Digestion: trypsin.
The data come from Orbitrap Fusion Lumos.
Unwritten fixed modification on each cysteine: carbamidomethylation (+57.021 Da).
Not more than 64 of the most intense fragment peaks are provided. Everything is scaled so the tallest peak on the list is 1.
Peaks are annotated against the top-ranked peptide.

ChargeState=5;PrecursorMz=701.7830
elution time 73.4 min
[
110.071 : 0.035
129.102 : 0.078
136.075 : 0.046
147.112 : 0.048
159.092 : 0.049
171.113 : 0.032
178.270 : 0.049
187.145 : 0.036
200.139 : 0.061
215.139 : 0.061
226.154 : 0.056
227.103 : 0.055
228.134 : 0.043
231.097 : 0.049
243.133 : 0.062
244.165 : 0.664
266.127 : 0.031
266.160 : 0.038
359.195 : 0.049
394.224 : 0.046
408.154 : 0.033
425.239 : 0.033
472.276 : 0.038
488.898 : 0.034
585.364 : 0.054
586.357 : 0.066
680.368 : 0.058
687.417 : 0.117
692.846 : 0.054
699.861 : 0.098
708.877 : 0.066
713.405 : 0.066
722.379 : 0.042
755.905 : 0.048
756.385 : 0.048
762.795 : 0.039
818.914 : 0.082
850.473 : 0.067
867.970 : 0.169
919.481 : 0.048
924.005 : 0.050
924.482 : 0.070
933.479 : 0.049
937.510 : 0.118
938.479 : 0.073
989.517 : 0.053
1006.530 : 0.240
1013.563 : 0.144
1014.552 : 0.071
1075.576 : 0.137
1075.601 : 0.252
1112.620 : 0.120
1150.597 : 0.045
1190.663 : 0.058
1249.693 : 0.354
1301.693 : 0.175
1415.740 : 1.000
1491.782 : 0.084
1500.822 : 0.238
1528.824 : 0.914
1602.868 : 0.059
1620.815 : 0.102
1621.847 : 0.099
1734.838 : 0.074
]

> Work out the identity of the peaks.
147.112 y1 +K; 244.165 y2 +P; 359.195 y3 +D; 472.276 y4 +L; 585.364 y5 +L; 713.405 y6 +Q; 1013.563 y9 +SNV; 1112.620 y10 +V; 1249.693 y11 +H; 867.970 y16^2; 266.160 b2 +KH; 394.224 b3 +Q; 1075.601 b9; 1301.693 b11 +PE; 1415.740 b13 +GG; 1528.824 b14 +I; 129.102 y1-H2O; 226.154 y2-H2O; 699.861 b13-NH3^2; 755.905 b14-H2O^2; 1500.822 a14; 171.113 GI internal; 200.139 LN-CO internal; 215.139 LE-CO internal; 227.103 PE internal; 228.134 LN internal; 231.097 ET internal; 243.133 LE internal; 110.071 immonium H

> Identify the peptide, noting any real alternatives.
  KHQKPTQLNPEGGILETEAAIHVSNVQLLDPK, very high, 99%

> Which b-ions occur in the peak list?
b2, b3, b9, b11, b13 and b14.

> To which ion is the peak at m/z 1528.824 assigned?
That peak, m/z 1528.824, is b14: the first 14 residues (KHQKPTQLNPEGGI), charge 1+.